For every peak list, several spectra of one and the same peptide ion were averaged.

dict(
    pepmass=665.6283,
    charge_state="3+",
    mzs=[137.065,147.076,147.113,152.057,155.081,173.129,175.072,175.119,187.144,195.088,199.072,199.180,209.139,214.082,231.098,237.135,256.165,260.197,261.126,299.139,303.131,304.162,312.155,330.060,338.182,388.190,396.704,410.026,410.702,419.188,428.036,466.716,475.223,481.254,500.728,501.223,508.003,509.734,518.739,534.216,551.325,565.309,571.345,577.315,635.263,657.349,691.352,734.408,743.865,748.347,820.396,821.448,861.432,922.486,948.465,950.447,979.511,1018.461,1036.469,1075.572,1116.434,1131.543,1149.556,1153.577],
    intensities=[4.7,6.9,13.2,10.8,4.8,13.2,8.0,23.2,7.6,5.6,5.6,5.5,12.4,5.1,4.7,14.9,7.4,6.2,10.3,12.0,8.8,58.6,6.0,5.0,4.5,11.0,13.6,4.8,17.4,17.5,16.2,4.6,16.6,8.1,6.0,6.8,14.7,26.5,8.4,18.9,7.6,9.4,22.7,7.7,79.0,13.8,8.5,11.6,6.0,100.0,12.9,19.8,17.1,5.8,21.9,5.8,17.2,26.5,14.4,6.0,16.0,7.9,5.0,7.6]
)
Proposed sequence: HVTLNGS[Phospho]EESIITDDER
Assignment confidence: high, 98%
Calculated monoisotopic mass: 1993.8630 Da | Intensity explained: 53% | Backbone bonds with an ion: 11 of 16 | Residues whose order the peaks leave open: H1-V2, L4-N5, G6-E9
Fragment assignments: 175.119 y1 | 209.139 a2 | 237.135 b2 | 304.162 y2 | 338.182 b3 | 410.702 b8-H3PO4++ | 419.188 y3 | 475.223 b9-H3PO4++ | 518.739 b10-H3PO4++ | 534.216 y4 | 565.309 b5 | 635.263 y5 | 691.352 b7-H3PO4 | 748.347 y6 | 820.396 b8-H3PO4 | 861.432 y7 | 948.465 y8 | 1036.469 b10-H3PO4 | 1116.434 b10-H2O | 1149.556 b11-H3PO4

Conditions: The sample was taken from Escherichia coli. MS2 fragmentation method: HCD.